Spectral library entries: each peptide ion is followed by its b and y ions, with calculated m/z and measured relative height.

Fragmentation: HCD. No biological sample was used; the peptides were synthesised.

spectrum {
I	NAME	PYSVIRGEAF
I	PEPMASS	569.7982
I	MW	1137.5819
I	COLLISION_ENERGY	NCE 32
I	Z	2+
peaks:
[166.086, 15] (y1)
[237.123, 3] (y2)
[261.123, 16] (b2)
[348.155, 6] (b3)
[451.740, 2] (b8^2+)
[487.259, 3] (b9^2+)
[560.308, 2] (b5)
[579.289, 5] (y5)
[692.373, 14] (y6)
[716.409, 1] (b6)
[791.441, 13] (y7)
[878.473, 100] (y8)
[902.473, 6] (b8)
[973.510, 4] (b9)
[1041.536, 51] (y9)
}

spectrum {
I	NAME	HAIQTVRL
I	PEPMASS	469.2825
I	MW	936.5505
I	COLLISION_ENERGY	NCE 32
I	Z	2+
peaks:
[132.102, 4] (y1)
[209.103, 85] (b2)
[288.203, 2] (y2)
[322.187, 10] (b3)
[387.271, 4] (y3)
[403.735, 11] (b7^2+)
[450.246, 3] (b4)
[488.319, 9] (y4)
[551.294, 3] (b5)
[616.378, 61] (y5)
[729.462, 100] (y6)
[800.499, 89] (y7)
}

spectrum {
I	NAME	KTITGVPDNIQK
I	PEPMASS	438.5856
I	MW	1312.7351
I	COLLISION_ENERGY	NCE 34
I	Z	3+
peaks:
[147.113, 20] (y1)
[230.150, 3] (b2)
[275.171, 16] (y2)
[343.234, 7] (b3)
[357.693, 100] (y6^2+)
[444.282, 4] (b4)
[501.303, 75] (b5)
[502.298, 37] (y4)
[600.372, 20] (b6)
[617.325, 39] (y5)
[714.378, 75] (y6)
}

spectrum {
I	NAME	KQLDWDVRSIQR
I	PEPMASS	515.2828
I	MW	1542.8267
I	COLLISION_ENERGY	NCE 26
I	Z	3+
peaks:
[175.119, 1] (y1)
[379.735, 100] (y6^2+)
[485.272, 3] (b4)
[530.288, 8] (y8^2+)
[587.802, 3] (y9^2+)
[644.344, 11] (y10^2+)
[708.373, 17] (y11^2+)
[786.378, 10] (b6)
}

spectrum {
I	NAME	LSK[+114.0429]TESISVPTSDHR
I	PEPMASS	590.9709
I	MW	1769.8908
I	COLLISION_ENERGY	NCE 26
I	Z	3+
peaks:
[175.119, 2] (y1)
[201.123, 3] (b2)
[312.178, 11] (y2)
[356.672, 62] (y6^2+)
[406.206, 5] (y7^2+)
[437.237, 2] (b7^2+)
[443.261, 2] (b3)
[449.723, 2] (y8^2+)
[480.753, 6] (b8^2+)
[514.237, 4] (y4)
[530.288, 2] (b9^2+)
[544.309, 1] (b4)
[614.302, 1] (y11^2+)
[615.284, 7] (y5)
[664.826, 2] (y12^2+)
[673.352, 3] (b5)
[712.337, 100] (y6)
[760.384, 8] (b6)
[785.895, 3] (y13^2+)
[811.406, 6] (y7)
[829.411, 8] (y14^2+)
[873.468, 5] (b7)
[898.438, 8] (y8)
[960.500, 13] (b8)
[1059.568, 10] (b9)
}

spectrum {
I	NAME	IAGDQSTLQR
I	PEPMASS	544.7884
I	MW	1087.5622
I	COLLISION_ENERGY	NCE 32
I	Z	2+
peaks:
[175.119, 10] (y1)
[185.128, 35] (b2)
[242.150, 5] (b3)
[303.178, 8] (y2)
[357.177, 6] (b4)
[366.704, 2] (y6^2+)
[416.262, 7] (y3)
[424.217, 2] (y7^2+)
[452.728, 2] (y8^2+)
[485.235, 1] (b5)
[488.246, 7] (y9^2+)
[517.309, 13] (y4)
[604.341, 33] (y5)
[732.400, 31] (y6)
[847.427, 12] (y7)
[904.448, 100] (y8)
[975.485, 58] (y9)
}

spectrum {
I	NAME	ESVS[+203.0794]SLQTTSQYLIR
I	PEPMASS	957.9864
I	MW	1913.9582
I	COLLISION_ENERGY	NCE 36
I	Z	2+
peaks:
[175.119, 34] (y1)
[217.082, 18] (b2)
[316.150, 7] (b3)
[401.287, 6] (y3)
[564.350, 17] (y4)
[779.441, 28] (y6)
[880.489, 44] (y7)
[981.536, 75] (y8)
[1109.595, 100] (y9)
[1222.679, 29] (y10)
[1309.711, 38] (y11)
}

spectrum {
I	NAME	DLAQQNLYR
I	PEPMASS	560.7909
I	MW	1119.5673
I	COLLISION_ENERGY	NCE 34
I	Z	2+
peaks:
[175.119, 38] (y1)
[229.118, 100] (b2)
[300.155, 21] (b3)
[338.182, 43] (y2)
[347.188, 2] (y5^2+)
[411.217, 6] (y6^2+)
[428.214, 3] (b4)
[446.735, 4] (y7^2+)
[451.266, 17] (y3)
[503.277, 1] (y8^2+)
[556.273, 2] (b5)
[565.309, 47] (y4)
[693.368, 94] (y5)
[783.400, 1] (b7)
[821.426, 69] (y6)
[892.464, 89] (y7)
}

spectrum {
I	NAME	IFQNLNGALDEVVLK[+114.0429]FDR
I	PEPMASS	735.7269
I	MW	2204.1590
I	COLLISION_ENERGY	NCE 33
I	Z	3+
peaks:
[175.119, 18] (y1)
[261.160, 18] (b2)
[290.146, 10] (y2)
[340.180, 3] (y4^2+)
[389.218, 9] (b3)
[396.722, 11] (y5^2+)
[437.214, 40] (y3)
[446.256, 6] (y6^2+)
[503.261, 9] (b4)
[616.345, 9] (b5)
[679.352, 73] (y4)
[730.388, 5] (b6)
[792.436, 97] (y5)
[795.418, 9] (y13^2+)
[858.447, 12] (b8)
[891.505, 100] (y6)
[908.981, 5] (y15^2+)
[971.531, 6] (b9)
[990.573, 33] (y7)
[1086.558, 7] (b10)
[1119.616, 22] (y8)
[1215.600, 10] (b11)
[1234.643, 46] (y9)
[1347.727, 21] (y10)
[1418.764, 5] (y11)
[1475.785, 10] (y12)
[1589.828, 9] (y13)
}

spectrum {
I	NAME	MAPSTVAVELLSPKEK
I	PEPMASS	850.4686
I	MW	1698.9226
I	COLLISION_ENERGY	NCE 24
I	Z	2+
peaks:
[147.113, 2] (y1)
[203.085, 2] (b2)
[488.217, 2] (b5)
[501.303, 9] (y4)
[587.286, 4] (b6)
[588.335, 11] (y5)
[658.323, 2] (b7)
[701.419, 4] (y6)
[749.430, 100] (y14^2+)
[757.391, 2] (b8)
[784.948, 5] (y15^2+)
[814.503, 4] (y7)
[886.434, 2] (b9)
[943.546, 9] (y8)
[999.518, 3] (b10)
[1042.614, 7] (y9)
[1112.602, 3] (b11)
[1113.651, 16] (y10)
[1199.634, 2] (b12)
[1212.720, 5] (y11)
[1313.767, 2] (y12)
[1400.800, 2] (y13)
[1497.852, 5] (y14)
[1553.824, 2] (b15)
}

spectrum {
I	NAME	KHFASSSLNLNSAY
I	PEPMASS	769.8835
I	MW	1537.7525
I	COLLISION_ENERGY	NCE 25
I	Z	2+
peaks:
[182.081, 28] (y1)
[253.118, 17] (y2)
[266.161, 13] (b2)
[340.150, 13] (y3)
[413.230, 12] (b3)
[454.193, 12] (y4)
[484.267, 10] (b4)
[486.749, 26] (b9^2+)
[543.291, 38] (b10^2+)
[567.277, 6] (y5)
[571.299, 7] (b5)
[600.312, 59] (b11^2+)
[643.828, 100] (b12^2+)
[658.331, 7] (b6)
[679.347, 91] (b13^2+)
[681.320, 7] (y6)
[745.363, 7] (b7)
[858.447, 25] (b8)
[972.490, 32] (b9)
[1055.500, 4] (y10)
[1085.574, 46] (b10)
[1199.617, 24] (b11)
[1273.606, 3] (y12)
[1286.649, 7] (b12)
[1357.686, 3] (b13)
}

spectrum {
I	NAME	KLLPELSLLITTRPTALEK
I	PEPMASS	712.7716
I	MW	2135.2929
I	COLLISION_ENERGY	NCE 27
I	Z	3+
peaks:
[147.113, 7] (y1)
[242.186, 3] (b2)
[276.155, 2] (y2)
[355.270, 22] (b3)
[621.874, 2] (y11^2+)
[658.377, 3] (y6)
[678.417, 2] (y12^2+)
[721.932, 3] (y13^2+)
[778.475, 5] (y14^2+)
[781.482, 2] (b7)
[842.996, 3] (y15^2+)
[874.538, 2] (b16^2+)
[891.522, 100] (y16^2+)
[931.080, 8] (b17^2+)
[948.064, 39] (y17^2+)
[995.601, 11] (b18^2+)
[1004.606, 21] (y18^2+)
[1007.650, 2] (b9)
[1016.573, 7] (y9)
[1129.658, 6] (y10)
[1242.742, 3] (y11)
[1442.858, 2] (y13)
}

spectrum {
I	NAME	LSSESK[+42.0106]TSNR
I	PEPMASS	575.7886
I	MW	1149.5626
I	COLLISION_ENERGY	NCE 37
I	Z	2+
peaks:
[175.119, 23] (y1)
[201.123, 27] (b2)
[289.162, 9] (y2)
[367.693, 7] (y6^2+)
[376.194, 33] (y3)
[417.198, 3] (b4)
[477.242, 73] (y4)
[647.347, 31] (y5)
[734.379, 100] (y6)
[863.422, 32] (y7)
[950.454, 65] (y8)
[1037.486, 58] (y9)
}

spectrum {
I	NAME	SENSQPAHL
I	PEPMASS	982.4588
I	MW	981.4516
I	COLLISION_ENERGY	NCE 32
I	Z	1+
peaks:
[217.082, 6] (b2)
[269.161, 57] (y2)
[331.125, 8] (b3)
[340.198, 7] (y3)
[418.157, 8] (b4)
[437.251, 100] (y4)
[565.309, 3] (y5)
[652.341, 4] (y6)
[714.305, 5] (b7)
[766.384, 9] (y7)
[851.364, 17] (b8)
}